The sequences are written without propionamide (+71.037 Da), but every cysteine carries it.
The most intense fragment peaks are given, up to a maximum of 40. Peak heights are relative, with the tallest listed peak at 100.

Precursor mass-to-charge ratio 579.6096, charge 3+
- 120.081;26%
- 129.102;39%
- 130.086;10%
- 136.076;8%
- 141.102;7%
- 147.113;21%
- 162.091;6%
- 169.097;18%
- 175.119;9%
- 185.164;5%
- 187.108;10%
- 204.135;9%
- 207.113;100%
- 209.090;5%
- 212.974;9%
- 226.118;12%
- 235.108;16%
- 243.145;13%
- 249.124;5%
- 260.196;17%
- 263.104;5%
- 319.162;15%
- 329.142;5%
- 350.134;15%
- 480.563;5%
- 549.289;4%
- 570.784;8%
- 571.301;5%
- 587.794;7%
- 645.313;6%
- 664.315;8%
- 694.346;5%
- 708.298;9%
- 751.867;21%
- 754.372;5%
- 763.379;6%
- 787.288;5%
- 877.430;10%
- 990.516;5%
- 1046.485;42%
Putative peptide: SFDVNKPGCEVDDLK
Posterior probability: 90%
Mods: only the fixed ones
Chemical formula: C74H117N19O27S
Calculated monoisotopic mass: 1735.8087 Da
Backbone bonds with an ion: 6 of 14
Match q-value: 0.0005
From protein: Eukaryotic translation initiation factor 2 subunit 3 (EIF2S3, Q2KHU8)
Protein's organism: Bos taurus
Matched peaks:
- 120.081;26% imm F
- 129.102;39% y1-H2O
- 130.086;10% y1-NH3
- 136.076;8% ?
- 141.102;7% ?
- 147.113;21% y1
- 162.091;6% ?
- 169.097;18% ?
- 175.119;9% ?
- 185.164;5% ?
- 187.108;10% ?
- 204.135;9% ?
- 207.113;100% a2
- 209.090;5% ?
- 212.974;9% ?
- 226.118;12% ?
- 235.108;16% b2
- 243.145;13% internal-NK
- 249.124;5% ?
- 260.196;17% y2
- 263.104;5% internal-FD
- 319.162;15% ?
- 329.142;5% ?
- 350.134;15% b3
- 480.563;5% ?
- 549.289;4% ?
- 570.784;8% ?
- 571.301;5% y5-H2O
- 587.794;7% y10++
- 645.313;6% ?
- 664.315;8% ?
- 694.346;5% y12++
- 708.298;9% ?
- 751.867;21% y13++
- 754.372;5% ?
- 763.379;6% ?
- 787.288;5% ?
- 877.430;10% ?
- 990.516;5% ?
- 1046.485;42% y9

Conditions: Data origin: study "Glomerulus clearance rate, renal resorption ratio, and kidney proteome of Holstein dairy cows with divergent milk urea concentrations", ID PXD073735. Source species: Bos taurus. Experimental condition: strain: German Holstein; material: kidney cortex and medulla; medium: total mixed ration, 15% crude protein. The proteins underwent trypsin digestion. Measured on Q Exactive HF.